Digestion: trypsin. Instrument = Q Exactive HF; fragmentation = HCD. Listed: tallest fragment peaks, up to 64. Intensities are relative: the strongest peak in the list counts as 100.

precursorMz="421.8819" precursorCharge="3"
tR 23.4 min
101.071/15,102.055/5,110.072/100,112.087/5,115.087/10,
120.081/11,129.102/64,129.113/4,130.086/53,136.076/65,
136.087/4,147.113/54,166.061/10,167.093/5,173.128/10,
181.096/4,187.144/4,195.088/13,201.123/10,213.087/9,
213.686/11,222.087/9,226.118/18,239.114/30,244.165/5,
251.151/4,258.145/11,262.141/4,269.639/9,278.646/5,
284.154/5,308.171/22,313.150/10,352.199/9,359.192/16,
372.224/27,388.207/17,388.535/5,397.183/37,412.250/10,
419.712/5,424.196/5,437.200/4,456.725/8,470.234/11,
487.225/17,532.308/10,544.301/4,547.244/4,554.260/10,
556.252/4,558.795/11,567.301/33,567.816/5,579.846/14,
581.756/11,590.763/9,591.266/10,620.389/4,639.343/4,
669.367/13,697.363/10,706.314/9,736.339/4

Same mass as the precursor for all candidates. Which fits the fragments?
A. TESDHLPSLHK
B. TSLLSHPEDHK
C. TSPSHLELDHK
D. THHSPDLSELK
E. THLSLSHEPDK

Option: E; peptide: THLSLSHEPDK. A count of matched b and y ions gives 1 for A, 3 for B, 1 for C, 2 for D and 8 for E.

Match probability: 0.99
Marked peaks:
m/z 102.055: imm E
m/z 110.072: imm H
m/z 129.102: y1-H2O
m/z 130.086: y1-NH3
m/z 147.113: y1
m/z 239.114: b2
m/z 262.141: y2
m/z 313.150: y5^2+
m/z 352.199: b3
m/z 359.192: y3
m/z 456.725: y8^2+
m/z 639.343: b6